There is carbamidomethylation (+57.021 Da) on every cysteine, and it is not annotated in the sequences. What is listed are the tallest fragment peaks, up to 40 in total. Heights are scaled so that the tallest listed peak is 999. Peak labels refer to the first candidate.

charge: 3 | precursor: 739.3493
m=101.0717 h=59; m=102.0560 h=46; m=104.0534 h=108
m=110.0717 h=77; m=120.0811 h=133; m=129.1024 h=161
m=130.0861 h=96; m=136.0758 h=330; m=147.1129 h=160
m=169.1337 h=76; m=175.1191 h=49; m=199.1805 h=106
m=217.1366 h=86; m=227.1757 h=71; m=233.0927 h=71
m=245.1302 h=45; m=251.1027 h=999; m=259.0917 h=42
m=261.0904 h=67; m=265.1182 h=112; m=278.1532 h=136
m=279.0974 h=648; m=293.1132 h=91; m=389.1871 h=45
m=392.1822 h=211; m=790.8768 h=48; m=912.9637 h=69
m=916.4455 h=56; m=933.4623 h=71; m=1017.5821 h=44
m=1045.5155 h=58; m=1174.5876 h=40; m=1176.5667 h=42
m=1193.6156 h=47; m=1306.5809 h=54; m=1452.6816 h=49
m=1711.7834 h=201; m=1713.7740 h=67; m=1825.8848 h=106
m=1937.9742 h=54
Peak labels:
  147.1129 y1+
  278.1532 y2+
  389.1871 y6++
  933.4623 y7+
  1193.6156 y9+
  790.8768 y12++
  1711.7834 y13+
  1937.9742 y15+
  279.0974 b2+
  392.1822 b3+
  129.1024 y1-H2O+
  130.0861 y1-NH3+
  916.4455 y7-NH3+
  1176.5667 y9-NH3+
  261.0904 b2-H2O+
  251.1027 a2+
  199.1805 int LL-CO
  227.1757 int LL
  259.0917 int EE
  101.0717 Imm-Q
  102.0560 Imm-E
  104.0534 Imm-M
  120.0811 Imm-F
  136.0758 Imm-Y
Matches:
* DYLLMEEEFIRNQEQMK	99%
Modifications: none
Calculated mass: 2215.0289 Da
Explained intensity: 78%
Bond coverage: 9 of 16
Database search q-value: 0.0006
From protein: 26S proteasome regulatory subunit 4 (Psmc1, P62193)
Measured neutral mass: 2215.026 Da

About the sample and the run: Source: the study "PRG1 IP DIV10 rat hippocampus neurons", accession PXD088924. Species of origin: Rattus norvegicus. Sample details: material: primary hippocampal neurons, immunoprecipitate; time: 10 days in vitro. Proteolytic enzyme: trypsin. Instrument for these spectra: Q Exactive HF-X. Charge deconvolution was applied to those fragments whose charge was readable.